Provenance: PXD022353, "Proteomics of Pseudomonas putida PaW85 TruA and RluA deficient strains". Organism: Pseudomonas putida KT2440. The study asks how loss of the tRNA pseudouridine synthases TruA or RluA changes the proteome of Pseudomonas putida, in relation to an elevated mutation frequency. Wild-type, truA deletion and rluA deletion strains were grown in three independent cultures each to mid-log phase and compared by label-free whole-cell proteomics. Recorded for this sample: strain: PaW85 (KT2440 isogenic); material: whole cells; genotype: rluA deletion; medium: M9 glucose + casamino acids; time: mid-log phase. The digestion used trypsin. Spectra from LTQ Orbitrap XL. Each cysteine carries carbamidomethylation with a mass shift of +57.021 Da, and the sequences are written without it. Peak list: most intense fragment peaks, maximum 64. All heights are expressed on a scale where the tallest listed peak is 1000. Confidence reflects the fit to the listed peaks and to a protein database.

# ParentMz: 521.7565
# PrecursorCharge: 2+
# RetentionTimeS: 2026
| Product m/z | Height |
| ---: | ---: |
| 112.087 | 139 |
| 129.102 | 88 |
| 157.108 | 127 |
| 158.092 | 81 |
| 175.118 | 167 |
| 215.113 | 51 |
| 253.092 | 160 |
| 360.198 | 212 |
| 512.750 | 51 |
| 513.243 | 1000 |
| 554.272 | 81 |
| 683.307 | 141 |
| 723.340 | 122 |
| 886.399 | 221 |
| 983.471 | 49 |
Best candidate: RYYAEQGR
Conf.: 0.99
Elemental formula: C45H67N15O14
Calculated monoisotopic mass: 1041.4992 Da
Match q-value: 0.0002
Precursor neutral mass: 1041.498 Da
Explained peaks: immonium R-NH3 112.09; y1-H2O 157.11; y1-NH3 158.09; y1 175.12; y2-NH3 215.11; y3 360.20; precursor-H2O²⁺ 512.75; precursor-NH3²⁺ 513.24; b4 554.27; b5 683.31; y6 723.34; y7 886.40